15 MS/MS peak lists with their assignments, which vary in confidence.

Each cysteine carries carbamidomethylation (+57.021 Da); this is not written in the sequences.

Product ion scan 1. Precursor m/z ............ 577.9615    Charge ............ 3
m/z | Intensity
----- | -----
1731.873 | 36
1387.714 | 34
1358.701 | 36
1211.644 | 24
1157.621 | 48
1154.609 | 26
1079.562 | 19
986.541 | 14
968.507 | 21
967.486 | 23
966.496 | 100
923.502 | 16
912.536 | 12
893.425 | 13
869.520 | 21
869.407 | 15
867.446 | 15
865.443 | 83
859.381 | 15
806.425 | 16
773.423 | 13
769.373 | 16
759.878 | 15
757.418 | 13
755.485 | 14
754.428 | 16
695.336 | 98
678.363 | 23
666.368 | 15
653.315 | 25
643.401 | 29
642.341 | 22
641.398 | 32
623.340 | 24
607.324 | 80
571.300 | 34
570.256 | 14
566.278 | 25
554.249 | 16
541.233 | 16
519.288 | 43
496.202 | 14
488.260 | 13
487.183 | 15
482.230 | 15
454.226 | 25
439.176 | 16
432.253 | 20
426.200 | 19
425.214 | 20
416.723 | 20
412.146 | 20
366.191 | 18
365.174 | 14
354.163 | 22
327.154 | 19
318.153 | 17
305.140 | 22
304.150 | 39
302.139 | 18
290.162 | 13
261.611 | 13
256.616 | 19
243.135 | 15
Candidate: M(ox)AT(-h2o)HTLITGLEEYVR [speculative]; else M(ox)ATHT(-h2o)LITGLEEYVR [speculative]
Fragment ions (top candidate): {"695.336": "y5", "865.443": "y7", "966.496": "y8", "1079.562": "y9", "757.418": "y13^2", "439.176": "b4", "653.315": "b6", "327.154": "b6^2", "867.446": "b8", "261.611": "b5-H2O^2", "318.153": "b6-H2O^2", "425.214": "b8-H2O^2", "1731.873": "p"}

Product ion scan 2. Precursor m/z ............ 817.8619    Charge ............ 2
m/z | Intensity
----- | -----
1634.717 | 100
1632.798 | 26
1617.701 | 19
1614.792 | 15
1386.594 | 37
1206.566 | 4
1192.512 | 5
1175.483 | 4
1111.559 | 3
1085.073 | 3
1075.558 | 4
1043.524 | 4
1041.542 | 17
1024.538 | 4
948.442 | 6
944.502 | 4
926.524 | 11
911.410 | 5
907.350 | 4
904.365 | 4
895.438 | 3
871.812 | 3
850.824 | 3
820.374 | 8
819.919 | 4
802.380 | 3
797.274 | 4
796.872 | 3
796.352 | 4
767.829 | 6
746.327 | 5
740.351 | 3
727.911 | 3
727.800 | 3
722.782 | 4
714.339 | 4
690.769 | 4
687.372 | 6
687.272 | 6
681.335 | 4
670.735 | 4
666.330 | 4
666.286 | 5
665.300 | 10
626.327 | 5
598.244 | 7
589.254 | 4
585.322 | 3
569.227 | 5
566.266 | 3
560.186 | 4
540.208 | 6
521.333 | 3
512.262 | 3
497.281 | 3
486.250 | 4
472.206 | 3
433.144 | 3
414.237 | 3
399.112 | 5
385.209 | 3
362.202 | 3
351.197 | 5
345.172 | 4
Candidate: TFGHDEFSSFEFGK [fair]
Fragment ions: {"351.197": "y3", "714.339": "y6", "948.442": "y8", "1192.512": "y10", "1386.594": "y12", "687.272": "b6", "1175.483": "y10-NH3", "569.227": "b10-H2O^2", "1634.717": "p"}

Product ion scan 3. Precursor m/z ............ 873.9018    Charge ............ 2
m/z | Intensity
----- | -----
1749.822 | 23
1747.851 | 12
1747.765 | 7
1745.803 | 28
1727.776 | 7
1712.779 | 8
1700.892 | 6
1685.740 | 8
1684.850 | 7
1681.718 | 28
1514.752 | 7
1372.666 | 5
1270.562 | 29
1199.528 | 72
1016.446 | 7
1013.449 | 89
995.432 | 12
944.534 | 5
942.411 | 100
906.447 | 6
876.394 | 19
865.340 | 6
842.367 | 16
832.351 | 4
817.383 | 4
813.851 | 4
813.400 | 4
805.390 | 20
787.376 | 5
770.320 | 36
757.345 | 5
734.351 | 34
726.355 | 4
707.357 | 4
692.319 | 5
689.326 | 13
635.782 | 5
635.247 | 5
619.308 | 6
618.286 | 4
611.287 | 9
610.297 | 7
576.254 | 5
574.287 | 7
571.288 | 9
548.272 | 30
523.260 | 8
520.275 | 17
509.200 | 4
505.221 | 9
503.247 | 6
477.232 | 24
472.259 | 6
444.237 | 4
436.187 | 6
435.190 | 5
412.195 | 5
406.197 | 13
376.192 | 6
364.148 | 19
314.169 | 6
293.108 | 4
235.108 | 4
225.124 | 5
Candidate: AYELAWATACSFGGSR [good]
Fragment ions: {"376.192": "y4", "523.260": "y5", "610.297": "y6", "770.320": "y7", "942.411": "y9", "1013.449": "y10", "1199.528": "y11", "1270.562": "y12", "635.782": "y12^2", "692.319": "y13^2", "235.108": "b2", "364.148": "b3", "477.232": "b4", "548.272": "b5", "734.351": "b6", "805.390": "b7", "906.447": "b8", "995.432": "y10-H2O", "787.376": "b7-H2O", "520.275": "a5", "314.169": "internal ELA", "406.197": "internal YEL"}

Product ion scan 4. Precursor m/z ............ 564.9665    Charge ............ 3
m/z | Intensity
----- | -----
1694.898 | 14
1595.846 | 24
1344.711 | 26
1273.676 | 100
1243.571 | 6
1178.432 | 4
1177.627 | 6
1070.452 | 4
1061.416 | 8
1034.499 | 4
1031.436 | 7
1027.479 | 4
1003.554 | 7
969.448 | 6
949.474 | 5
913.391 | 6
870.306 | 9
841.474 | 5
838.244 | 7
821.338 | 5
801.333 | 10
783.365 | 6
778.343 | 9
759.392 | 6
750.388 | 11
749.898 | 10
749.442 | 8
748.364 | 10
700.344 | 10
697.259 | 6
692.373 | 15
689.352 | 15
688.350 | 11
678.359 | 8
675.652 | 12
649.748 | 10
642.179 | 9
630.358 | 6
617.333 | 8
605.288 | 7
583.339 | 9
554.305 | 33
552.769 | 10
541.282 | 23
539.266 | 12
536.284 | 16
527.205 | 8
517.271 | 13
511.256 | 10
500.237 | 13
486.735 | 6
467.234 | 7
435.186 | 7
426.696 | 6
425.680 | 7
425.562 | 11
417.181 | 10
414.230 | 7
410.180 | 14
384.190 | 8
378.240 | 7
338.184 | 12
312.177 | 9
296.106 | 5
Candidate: PPGPAPPLQFHPQGPR [tentative]
Fragment ions: {"554.305": "y5", "1273.676": "y11", "1344.711": "y12", "749.898": "y14^2", "1595.846": "y15", "517.271": "b6", "949.474": "y8-NH3"}

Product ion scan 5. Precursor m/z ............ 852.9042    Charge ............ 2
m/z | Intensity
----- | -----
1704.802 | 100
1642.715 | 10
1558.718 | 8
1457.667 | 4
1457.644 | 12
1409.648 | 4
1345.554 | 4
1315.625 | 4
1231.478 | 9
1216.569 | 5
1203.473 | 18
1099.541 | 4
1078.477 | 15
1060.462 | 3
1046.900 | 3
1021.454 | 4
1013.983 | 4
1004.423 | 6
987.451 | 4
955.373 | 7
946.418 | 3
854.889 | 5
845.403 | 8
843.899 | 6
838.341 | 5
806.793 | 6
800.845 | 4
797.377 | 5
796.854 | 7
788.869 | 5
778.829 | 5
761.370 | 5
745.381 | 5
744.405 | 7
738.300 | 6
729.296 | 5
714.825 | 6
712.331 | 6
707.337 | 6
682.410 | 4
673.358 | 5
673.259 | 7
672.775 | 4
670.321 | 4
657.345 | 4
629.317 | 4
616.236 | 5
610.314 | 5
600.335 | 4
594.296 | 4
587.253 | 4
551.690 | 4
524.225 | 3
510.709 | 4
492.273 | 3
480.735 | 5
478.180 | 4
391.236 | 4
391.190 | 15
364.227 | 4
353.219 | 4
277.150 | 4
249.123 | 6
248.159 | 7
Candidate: LYNVHGDCSYILTK, carrying a sodium ion in place of a proton (+21.982 Da) at an undetermined site [good]
Fragment ions: {"248.159": "y2", "1021.454": "y8", "1078.477": "y9", "714.825": "y12^2", "277.150": "b2", "391.190": "b3", "1231.478": "b10", "616.236": "b10^2", "672.775": "b11^2", "1457.644": "b12", "1558.718": "b13", "1004.423": "y8-NH3", "1060.462": "y9-H2O", "1203.473": "a10", "843.899": "p-H2O^2"}

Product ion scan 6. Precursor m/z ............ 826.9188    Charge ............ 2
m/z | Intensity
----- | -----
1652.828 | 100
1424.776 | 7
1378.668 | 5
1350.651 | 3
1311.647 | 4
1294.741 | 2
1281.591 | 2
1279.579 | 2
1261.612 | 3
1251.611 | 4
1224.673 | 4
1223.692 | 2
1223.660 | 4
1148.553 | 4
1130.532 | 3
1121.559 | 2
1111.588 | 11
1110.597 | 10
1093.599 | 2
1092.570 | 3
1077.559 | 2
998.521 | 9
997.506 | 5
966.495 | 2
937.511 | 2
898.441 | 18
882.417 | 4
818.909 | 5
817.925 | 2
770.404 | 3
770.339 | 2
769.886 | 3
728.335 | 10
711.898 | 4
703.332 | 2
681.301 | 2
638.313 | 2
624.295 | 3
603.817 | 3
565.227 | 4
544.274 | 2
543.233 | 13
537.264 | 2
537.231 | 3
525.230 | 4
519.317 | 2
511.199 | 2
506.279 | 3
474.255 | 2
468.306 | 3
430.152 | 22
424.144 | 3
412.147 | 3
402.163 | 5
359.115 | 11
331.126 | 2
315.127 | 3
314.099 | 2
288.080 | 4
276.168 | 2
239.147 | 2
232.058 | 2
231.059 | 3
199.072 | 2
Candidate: none found

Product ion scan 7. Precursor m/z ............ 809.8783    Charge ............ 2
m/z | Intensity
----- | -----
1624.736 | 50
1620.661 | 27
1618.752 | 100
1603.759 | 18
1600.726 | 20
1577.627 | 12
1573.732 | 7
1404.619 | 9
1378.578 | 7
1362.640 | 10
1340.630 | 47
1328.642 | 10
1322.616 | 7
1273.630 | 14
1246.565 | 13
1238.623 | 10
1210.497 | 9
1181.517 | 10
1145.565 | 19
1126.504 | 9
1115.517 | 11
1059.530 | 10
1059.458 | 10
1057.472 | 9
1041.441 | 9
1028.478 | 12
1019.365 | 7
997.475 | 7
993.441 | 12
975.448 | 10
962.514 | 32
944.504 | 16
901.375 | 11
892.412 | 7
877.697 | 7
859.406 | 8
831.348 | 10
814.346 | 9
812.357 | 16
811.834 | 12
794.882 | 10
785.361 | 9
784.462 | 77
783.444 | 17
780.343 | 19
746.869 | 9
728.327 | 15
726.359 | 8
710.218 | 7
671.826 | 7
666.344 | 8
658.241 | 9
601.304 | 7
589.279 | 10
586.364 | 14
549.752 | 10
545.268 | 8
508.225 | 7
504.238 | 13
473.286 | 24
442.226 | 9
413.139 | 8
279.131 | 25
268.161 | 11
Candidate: LTASSTCGLHSPQPY [good]
Fragment ions: {"279.131": "y2", "504.238": "y4", "728.327": "y6", "1246.565": "y11", "1404.619": "y13", "1028.478": "b10", "1115.517": "b11", "1340.630": "b13", "1041.441": "y9-NH3", "268.161": "b3-H2O", "442.226": "b5-H2O", "1322.616": "b13-H2O", "1618.752": "p"}

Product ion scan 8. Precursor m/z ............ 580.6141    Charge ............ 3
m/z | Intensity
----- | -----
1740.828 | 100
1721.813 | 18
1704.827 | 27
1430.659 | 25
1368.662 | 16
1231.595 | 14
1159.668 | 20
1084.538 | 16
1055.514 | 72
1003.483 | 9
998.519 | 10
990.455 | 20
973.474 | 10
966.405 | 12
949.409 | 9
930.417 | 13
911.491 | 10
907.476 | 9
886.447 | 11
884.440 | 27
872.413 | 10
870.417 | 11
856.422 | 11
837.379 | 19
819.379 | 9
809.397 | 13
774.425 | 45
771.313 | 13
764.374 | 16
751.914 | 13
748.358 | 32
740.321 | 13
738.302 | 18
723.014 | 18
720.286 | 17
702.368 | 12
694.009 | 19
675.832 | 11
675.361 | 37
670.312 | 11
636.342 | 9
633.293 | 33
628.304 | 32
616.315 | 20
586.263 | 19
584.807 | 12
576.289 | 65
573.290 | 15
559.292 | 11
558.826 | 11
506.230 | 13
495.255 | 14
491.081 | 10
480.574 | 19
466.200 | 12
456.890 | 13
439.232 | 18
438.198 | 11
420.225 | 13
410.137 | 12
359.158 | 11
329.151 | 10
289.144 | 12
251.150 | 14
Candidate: EEIHNN(deam)VEVVHTYR [good]; else EEIHN(deam)NVEVVHTYR [speculative]
Fragment ions (top candidate): {"439.232": "y3", "576.289": "y4", "675.361": "y5", "774.425": "y6", "559.292": "y9^2", "1231.595": "y10", "616.315": "y10^2", "1368.662": "y11", "456.890": "y11^3", "738.302": "b6", "837.379": "b7", "966.405": "b8", "886.447": "y7-NH3", "675.832": "y11-H2O^2", "720.286": "b6-H2O", "819.379": "b7-H2O", "870.417": "p^2"}

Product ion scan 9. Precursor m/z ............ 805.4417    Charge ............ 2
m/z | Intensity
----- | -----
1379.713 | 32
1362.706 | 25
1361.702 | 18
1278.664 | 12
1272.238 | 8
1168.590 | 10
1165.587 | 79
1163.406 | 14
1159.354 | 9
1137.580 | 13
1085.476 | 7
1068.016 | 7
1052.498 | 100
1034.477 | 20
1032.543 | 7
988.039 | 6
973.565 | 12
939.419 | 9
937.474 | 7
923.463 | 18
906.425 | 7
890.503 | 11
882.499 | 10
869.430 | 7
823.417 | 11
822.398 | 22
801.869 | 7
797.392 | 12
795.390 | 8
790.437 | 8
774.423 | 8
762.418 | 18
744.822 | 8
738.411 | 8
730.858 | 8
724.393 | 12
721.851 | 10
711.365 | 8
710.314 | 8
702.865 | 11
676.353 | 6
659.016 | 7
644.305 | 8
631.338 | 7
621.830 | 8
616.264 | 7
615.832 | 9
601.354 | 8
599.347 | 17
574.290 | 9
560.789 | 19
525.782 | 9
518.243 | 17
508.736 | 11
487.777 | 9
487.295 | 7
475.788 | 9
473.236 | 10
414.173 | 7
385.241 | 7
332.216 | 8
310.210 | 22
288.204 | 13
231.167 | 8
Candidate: DTLQNHLTEILTLV [good]
Fragment ions: {"231.167": "y2", "332.216": "y3", "822.398": "b7", "923.463": "b8", "1052.498": "b9", "1165.587": "b10", "1278.664": "b11", "1379.713": "b12", "906.425": "b8-NH3", "1034.477": "b9-H2O", "518.243": "b9-NH3^2", "574.290": "b10-H2O^2", "1361.702": "b12-H2O", "1362.706": "b12-NH3", "1137.580": "a10"}

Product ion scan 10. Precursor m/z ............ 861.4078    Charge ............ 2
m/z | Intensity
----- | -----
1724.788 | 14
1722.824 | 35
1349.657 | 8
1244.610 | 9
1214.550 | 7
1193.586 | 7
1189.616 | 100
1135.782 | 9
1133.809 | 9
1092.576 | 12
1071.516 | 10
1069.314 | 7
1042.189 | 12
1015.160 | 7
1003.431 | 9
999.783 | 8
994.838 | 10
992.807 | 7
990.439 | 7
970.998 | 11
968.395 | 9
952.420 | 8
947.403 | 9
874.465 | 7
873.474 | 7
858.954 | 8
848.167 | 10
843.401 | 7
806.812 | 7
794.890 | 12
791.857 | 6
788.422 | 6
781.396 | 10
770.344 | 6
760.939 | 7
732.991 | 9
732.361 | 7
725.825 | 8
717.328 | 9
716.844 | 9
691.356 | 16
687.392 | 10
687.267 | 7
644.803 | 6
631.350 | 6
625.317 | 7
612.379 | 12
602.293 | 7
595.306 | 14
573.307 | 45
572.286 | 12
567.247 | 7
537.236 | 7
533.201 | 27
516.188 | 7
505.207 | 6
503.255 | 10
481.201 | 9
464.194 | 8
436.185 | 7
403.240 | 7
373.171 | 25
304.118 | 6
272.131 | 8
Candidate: N(deam)SLGCPGYWLGLGGNR [tentative]
Fragment ions: {"573.307": "y6", "1092.576": "y10", "1189.616": "y11", "595.306": "y11^2", "1349.657": "y12", "373.171": "b4", "533.201": "b5", "687.267": "b7", "272.131": "y2-NH3", "794.890": "y15-H2O^2", "505.207": "a5"}

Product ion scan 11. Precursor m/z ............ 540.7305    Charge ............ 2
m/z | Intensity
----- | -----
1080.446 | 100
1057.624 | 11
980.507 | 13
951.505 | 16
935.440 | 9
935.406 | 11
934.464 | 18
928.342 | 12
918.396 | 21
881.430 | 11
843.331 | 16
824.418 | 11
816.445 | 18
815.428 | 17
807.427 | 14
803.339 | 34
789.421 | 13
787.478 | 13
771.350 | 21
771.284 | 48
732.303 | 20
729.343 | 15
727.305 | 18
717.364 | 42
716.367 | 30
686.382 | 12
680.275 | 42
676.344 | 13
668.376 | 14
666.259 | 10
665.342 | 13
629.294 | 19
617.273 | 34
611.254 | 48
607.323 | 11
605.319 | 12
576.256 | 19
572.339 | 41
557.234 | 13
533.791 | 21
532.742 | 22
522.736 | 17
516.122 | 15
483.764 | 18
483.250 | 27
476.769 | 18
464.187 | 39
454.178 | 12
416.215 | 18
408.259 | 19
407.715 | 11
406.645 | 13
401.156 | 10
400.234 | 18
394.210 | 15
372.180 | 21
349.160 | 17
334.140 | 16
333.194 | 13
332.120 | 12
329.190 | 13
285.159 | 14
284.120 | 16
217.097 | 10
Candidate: (+26)-HNADFCYK [good]
Fragment ions: {"617.273": "y4", "732.303": "y5", "803.339": "y6", "349.160": "b3", "464.187": "b4", "611.254": "b5", "771.284": "b6", "1080.446": "p"}

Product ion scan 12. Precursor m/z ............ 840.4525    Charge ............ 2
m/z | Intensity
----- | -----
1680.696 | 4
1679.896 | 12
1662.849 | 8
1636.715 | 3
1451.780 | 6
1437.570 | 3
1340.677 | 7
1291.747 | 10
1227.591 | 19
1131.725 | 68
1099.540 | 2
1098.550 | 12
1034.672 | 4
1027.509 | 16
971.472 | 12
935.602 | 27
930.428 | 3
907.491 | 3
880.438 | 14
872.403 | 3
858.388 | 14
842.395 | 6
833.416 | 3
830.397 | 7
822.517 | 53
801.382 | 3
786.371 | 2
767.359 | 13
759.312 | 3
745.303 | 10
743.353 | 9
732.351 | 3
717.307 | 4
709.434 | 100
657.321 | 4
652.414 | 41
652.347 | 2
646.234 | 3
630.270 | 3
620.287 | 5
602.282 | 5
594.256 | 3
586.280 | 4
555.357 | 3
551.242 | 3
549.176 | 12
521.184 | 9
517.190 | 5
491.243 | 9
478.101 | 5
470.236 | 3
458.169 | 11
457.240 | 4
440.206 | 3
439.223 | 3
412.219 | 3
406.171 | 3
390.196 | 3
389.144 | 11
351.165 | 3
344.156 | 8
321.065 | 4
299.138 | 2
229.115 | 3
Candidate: VECCPVLLGPPLLGR [firm]
Fragment ions: {"555.357": "y5", "652.414": "y6", "709.434": "y7", "822.517": "y8", "935.602": "y9", "1034.672": "y10", "1131.725": "y11", "1291.747": "y12", "1451.780": "y13", "229.115": "b2", "389.144": "b3", "549.176": "b4", "646.234": "b5", "745.303": "b6", "858.388": "b7", "971.472": "b8", "521.184": "a4", "717.307": "a6", "1679.896": "p", "321.065": "internal CC", "517.190": "internal CCPV"}

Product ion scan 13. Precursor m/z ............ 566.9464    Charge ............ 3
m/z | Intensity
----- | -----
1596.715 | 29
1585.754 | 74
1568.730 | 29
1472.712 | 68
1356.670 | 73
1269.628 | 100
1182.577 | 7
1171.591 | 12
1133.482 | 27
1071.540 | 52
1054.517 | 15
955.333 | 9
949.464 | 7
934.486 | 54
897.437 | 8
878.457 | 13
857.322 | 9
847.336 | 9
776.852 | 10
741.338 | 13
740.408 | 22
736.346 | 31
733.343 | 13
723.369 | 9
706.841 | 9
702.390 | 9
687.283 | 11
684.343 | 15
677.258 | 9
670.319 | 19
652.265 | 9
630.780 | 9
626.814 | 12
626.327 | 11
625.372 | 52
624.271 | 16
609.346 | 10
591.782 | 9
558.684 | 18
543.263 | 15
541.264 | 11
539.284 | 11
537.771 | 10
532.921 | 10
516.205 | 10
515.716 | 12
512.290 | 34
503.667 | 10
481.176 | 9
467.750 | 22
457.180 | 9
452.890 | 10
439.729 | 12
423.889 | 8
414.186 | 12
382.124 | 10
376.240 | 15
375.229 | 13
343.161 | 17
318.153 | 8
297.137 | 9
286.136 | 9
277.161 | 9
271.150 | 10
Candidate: INDSPTHGHDIHVTR [firm]
Fragment ions: {"375.229": "y3", "512.290": "y4", "625.372": "y5", "740.408": "y6", "934.486": "y8", "467.750": "y8^2", "1071.540": "y9", "1269.628": "y11", "1356.670": "y12", "736.346": "y13^2", "1585.754": "y14", "343.161": "b3", "723.369": "y6-NH3", "1054.517": "y9-NH3", "626.327": "y11-H2O^2", "626.814": "y11-NH3^2", "670.319": "y12-NH3^2", "1568.730": "y14-NH3", "286.136": "internal SPT"}

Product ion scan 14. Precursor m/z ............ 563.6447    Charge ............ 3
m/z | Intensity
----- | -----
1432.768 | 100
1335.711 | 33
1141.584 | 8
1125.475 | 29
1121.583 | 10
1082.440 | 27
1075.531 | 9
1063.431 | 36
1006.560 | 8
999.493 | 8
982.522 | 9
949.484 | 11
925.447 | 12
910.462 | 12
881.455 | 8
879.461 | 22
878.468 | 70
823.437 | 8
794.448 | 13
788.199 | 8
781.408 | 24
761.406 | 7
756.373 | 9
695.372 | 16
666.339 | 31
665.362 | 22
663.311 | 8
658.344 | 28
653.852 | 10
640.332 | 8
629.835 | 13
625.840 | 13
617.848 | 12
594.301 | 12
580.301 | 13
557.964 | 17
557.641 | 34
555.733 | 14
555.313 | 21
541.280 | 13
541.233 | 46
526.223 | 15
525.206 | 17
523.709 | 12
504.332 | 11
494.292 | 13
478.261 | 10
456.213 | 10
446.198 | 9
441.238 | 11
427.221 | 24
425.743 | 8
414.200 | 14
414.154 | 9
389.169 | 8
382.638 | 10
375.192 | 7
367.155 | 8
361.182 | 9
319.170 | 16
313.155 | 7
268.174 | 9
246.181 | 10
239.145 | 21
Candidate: QKPTLDKPSAETFVK [firm]
Fragment ions: {"246.181": "y2", "494.292": "y4", "781.408": "y7", "878.468": "y8", "1006.560": "y9", "1121.583": "y10", "617.848": "y11^2", "1335.711": "y12", "1432.768": "y13", "478.261": "y13^3", "665.362": "b6-H2O", "666.339": "b6-NH3", "794.448": "b7-NH3", "640.332": "b12-NH3^2", "557.641": "p-H2O^3", "557.964": "p-NH3^3", "389.169": "internal SAET", "427.221": "internal PTLD", "555.313": "internal PTLDK"}

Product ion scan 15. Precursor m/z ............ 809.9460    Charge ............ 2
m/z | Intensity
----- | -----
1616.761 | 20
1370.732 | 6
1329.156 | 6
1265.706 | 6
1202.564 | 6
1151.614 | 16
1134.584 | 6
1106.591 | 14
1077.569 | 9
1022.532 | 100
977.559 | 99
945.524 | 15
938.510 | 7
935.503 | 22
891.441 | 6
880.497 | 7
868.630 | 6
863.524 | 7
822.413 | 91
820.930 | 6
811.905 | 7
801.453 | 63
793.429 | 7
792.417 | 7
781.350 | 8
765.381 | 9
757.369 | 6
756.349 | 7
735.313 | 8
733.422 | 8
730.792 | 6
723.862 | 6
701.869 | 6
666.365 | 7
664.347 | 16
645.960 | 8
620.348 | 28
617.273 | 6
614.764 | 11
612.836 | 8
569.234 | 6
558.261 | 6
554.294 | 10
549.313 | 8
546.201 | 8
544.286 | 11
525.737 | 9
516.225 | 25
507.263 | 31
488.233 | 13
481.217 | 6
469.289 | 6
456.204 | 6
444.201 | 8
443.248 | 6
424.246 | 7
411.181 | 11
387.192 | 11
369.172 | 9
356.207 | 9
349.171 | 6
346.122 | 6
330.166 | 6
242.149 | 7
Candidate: LLELQSIGTN(deam)NFLR [fair]; else LLELQSIGTNN(deam)FLR [speculative]
Fragment ions (top candidate): {"549.313": "y4", "664.347": "y5", "765.381": "y6", "822.413": "y7", "935.503": "y8", "1022.532": "y9", "938.510": "b9-NH3", "387.192": "internal IGTN(deam)"}

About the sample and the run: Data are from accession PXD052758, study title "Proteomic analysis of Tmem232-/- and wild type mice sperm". In terms of species, the sample is from Mus musculus. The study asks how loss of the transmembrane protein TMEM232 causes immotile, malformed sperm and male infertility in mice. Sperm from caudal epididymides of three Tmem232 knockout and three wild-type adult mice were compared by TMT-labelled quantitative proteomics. Sperm lysed in 8 M urea with protease inhibitors, sonicated, BCA-quantified, trypsin-digested, TMT-labelled; UPLC coupled to timsTOF Pro; MaxQuant search against UniProt mouse. The protease used was trypsin. Spectra from timsTOF Pro. Charge deconvolution was applied to those fragments whose charge was readable.